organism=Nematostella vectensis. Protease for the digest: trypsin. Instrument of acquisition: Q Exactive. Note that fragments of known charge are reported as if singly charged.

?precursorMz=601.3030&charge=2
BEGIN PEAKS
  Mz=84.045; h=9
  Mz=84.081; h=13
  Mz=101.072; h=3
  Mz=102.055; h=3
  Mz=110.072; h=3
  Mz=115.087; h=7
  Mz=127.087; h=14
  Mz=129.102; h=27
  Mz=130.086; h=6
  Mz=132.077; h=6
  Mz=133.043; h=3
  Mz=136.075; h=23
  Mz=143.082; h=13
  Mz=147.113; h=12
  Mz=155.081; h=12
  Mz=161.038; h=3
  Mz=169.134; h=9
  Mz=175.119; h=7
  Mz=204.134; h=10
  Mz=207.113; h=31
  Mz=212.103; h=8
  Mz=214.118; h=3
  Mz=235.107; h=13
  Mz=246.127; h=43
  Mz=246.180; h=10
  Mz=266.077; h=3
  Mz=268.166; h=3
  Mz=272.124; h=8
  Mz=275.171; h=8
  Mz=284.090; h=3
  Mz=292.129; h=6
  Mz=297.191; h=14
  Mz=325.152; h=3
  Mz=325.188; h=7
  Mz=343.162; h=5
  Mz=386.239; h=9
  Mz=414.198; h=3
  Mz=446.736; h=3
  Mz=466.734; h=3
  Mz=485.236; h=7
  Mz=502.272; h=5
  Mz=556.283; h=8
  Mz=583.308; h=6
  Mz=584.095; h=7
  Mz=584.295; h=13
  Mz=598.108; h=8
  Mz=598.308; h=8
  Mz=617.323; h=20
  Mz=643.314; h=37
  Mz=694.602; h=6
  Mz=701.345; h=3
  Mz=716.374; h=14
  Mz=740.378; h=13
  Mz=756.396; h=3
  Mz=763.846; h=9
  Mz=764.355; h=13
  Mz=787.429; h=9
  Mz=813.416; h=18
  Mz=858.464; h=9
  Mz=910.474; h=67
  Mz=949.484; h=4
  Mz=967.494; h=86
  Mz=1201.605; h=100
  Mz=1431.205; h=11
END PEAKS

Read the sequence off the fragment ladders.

The precursor m/z of 601.3030 at charge 2+ translates to a neutral mass of 1200.591 Da.

The y ladder begins at 19.018 (water plus a proton) and is read from the C-terminus:
y1 147.113: +128.095 = K
y2 204.134: +57.021 = G
y3 275.171: +71.037 = A
y ion 556.283: +281.112 = an unresolved gap
y ion 643.314: +87.031 = S
y ion 756.396: +113.082 = L/I
y ion 813.416: +57.020 = G
y ion 910.474: +97.058 = P
y ion 967.494: +57.020 = G
Beyond the last y ion, up to the whole peptide (MH+): 234.10 = possibly A + Y, or F + S, or H + P (order not shown)

Take a proton (1.007) as the start and read the b series from the N-terminus:
b2 235.107: +234.100 = possibly A + Y, or F + S, or H + P (order not shown)
b3 292.129: +57.022 = G

These singly charged ions give only part of the sequence: [234.100]GPGLS[281.112]AGK. L = Leu or Ile.

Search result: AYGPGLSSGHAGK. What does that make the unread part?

234.100 = AY (calculated 234.100)
281.112 = SGH (calculated 281.112)
The whole peptide comes to 1200.589 Da, against 1200.591 measured.

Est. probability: 0.99
Peak identities: 147.11: y1, 204.13: y2, 275.17: y3, 556.28: y6, 643.31: y7, 756.40: y8, 813.42: y9, 910.47: y10, 967.49: y11, 235.11: b2, 292.13: b3, 129.10: y1-H2O, 130.09: y1-NH3, 446.74: y10-H2O++, 949.48: y11-H2O, 207.11: a2, 212.10: internal GPG, 268.17: internal PGL, 325.19: internal GPGL, 84.08: K-NH3 immonium, 110.07: H immonium, 136.08: Y immonium